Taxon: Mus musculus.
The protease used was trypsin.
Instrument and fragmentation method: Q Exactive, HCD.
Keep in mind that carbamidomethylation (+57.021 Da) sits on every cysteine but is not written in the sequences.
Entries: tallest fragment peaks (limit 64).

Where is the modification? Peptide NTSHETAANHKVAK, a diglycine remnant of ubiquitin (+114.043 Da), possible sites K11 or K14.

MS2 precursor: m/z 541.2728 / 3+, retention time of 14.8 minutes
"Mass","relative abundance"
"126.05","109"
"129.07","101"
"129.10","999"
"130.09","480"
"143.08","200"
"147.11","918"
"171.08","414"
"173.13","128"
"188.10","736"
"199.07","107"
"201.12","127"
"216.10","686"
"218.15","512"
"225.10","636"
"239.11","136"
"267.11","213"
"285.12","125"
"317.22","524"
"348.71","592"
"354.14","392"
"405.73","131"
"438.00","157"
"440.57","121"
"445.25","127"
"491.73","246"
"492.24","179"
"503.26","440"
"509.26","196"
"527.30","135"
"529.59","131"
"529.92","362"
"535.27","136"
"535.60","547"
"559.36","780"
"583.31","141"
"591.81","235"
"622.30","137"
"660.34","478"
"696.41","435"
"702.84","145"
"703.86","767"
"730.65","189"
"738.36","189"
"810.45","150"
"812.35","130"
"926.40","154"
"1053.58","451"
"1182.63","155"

Site assignment: K11 (NTSHETAANHK[GG]VAK). On the basis of y1 at 147.11, y2 at 218.15 and y3 at 317.22, the site that fits is K11, not K14.

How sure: 99%
Peak assignments: 147.11: y1, 218.15: y2, 317.22: y3, 559.36: y4, 696.41: y5, 348.71: y5++, 810.45: y6, 405.73: y6++, 1053.58: y9, 527.30: y9++, 1182.63: y10, 591.81: y10++, 660.34: y11++, 440.57: y11+++, 703.86: y12++, 503.26: y13+++, 216.10: b2, 285.12: b5++, 812.35: b8, 926.40: b9, 702.84: b12++, 738.36: b13++, 129.10: y1-H2O, 130.09: y1-NH3, 201.12: y2-NH3, 583.31: y10-NH3++, 199.07: b2-NH3, 188.10: a2, 535.27: parent-H2O+++, 535.60: parent-NH3+++, 143.08: int(AA), 225.10: int(SH), 239.11: int(HE-CO), 267.11: int(HE), 354.14: int(SHE)